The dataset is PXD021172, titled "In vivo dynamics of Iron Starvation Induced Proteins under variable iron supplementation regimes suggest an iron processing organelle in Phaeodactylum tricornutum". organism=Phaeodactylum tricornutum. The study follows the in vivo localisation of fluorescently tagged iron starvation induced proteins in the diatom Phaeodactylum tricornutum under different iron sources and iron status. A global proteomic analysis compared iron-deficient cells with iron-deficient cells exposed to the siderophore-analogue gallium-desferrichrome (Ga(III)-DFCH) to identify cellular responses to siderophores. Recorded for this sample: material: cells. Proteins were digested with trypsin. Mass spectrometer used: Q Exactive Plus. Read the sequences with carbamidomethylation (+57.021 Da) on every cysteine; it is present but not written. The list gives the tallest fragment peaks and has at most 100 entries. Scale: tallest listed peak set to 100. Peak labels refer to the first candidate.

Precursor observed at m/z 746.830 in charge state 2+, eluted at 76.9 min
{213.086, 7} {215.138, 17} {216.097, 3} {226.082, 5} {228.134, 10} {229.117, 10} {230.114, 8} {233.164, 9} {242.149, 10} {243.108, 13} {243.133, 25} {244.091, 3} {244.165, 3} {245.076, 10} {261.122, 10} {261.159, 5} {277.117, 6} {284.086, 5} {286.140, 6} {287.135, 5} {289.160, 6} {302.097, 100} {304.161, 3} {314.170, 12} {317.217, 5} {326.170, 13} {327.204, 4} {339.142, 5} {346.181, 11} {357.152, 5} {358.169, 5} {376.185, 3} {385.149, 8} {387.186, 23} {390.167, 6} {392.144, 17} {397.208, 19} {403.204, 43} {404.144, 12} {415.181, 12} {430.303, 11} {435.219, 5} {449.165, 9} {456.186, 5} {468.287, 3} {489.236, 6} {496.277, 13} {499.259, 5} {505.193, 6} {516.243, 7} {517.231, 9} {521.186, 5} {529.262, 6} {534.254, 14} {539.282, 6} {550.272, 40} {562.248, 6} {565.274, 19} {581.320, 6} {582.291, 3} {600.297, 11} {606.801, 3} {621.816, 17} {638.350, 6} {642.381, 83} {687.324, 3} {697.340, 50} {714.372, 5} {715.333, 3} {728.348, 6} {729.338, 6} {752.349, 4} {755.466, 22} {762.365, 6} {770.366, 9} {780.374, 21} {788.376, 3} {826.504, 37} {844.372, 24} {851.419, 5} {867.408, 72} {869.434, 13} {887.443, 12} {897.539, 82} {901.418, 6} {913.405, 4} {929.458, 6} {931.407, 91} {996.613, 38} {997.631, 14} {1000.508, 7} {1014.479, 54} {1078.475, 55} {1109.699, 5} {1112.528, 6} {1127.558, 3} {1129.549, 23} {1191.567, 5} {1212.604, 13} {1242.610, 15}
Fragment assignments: 289.160 [y3]; 346.181 [y4]; 403.204 [y5]; 550.272 [y6]; 697.340 [y7]; 844.372 [y8]; 931.407 [y9]; 1078.475 [y10]; 1191.567 [y11]; 302.097 [b3]; 415.181 [b4]; 562.248 [b5]; 780.374 [y8-CH4SO]; 867.408 [y9-CH4SO]; 1014.479 [y10-CH4SO]; 1127.558 [y11-CH4SO]; 284.086 [b3-H2O]; 387.186 [a4]; 534.254 [a5]; 376.185 [internal-DLF]
Assignment: GEDLFSM[+15.9949]FFGGGGR
Confidence in the match: confident
Mods: oxidation on M7
Calculated monoisotopic mass: 1491.6453 Da
Backbone bonds with an ion: 9 of 13
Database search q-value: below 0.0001
Protein: J domain-containing protein (PHATRDRAFT_38015, B7G4P7)
Position in protein: 90-103
Neutral mass: 1491.645 Da
Order taken from the database: G1-D3, G12-R14
Probably co-isolated: LEASQASTVQNLVAAIPDLAVK, 3+, precursor 746.75. Ions: 243.133 [b2]; 314.170 [b3]; 317.217 [y3]; 430.303 [y4]; 529.262 [b5]; 600.297 [b6]; 642.381 [y6]; 687.324 [b7]; 755.466 [y7]; 788.376 [b8]; 826.504 [y8]; 887.443 [b9]; 897.539 [y9]; 996.613 [y10]; 1129.549 [b11]